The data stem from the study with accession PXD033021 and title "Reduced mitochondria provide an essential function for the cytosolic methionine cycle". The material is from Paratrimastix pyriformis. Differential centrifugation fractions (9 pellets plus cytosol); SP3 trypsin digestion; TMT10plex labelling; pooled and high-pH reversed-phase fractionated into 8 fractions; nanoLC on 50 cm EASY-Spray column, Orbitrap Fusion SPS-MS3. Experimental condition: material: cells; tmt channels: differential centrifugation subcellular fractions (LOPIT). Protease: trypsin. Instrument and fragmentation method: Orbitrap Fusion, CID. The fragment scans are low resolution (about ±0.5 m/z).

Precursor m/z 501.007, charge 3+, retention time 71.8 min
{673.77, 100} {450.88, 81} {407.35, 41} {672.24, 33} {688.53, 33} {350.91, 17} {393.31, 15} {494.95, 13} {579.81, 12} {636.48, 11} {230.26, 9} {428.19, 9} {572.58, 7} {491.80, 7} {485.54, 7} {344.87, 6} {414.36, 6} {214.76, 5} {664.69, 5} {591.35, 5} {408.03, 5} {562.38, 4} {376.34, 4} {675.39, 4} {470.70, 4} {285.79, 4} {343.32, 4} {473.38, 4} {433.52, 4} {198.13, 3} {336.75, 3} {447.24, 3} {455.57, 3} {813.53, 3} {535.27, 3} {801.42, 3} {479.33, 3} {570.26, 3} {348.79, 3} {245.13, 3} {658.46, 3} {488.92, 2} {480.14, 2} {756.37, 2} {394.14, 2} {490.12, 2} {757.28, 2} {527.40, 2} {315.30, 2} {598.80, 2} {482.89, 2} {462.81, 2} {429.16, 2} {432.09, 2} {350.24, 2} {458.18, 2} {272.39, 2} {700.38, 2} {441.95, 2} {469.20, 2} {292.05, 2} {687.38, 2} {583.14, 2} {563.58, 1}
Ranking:
- [TMT6plex]-LK[TMT6plex]LPSGAK[TMT6plex]: 0.99
Molecular formula: C61[13C]12H128N13[15N]3O16
Monoisotopic mass: 1500.0008 Da
Matched intensity: 24%
Cleavages seen: 5 of 7
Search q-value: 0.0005
Organism: Paratrimastix pyriformis
Order not shown by the fragments: S5-A7
Ion assignments: [(315.30, "a1"), (343.32, "b1"), (344.87, "y5 2+"), (350.91, "b2 2+"), (376.34, "y1"), (407.35, "b3 2+"), (579.81, "y7 2+"), (591.35, "y4"), (688.53, "y5"), (801.42, "y6"), (813.53, "b3")]